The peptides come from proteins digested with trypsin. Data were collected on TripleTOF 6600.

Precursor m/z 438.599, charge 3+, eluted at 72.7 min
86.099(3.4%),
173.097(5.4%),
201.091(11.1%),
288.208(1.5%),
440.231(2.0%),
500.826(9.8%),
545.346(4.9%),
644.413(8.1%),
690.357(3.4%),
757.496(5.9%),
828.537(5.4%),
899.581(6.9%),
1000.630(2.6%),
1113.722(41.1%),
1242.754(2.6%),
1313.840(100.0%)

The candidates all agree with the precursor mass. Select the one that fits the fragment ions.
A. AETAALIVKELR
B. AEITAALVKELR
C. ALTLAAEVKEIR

B, namely AEITAALVKELR. b and y ions matched: 5 for A, 8 for B and 4 for C.

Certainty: almost certain, 99%
Assigned peaks:
1113.722	y10
201.091	b2
500.826	y9++
644.413	y5
899.581	y8
757.496	y6
828.537	y7
173.097	a2
545.346	y4
86.099	imm L/I
1000.630	y9
1242.754	y11
288.208	y2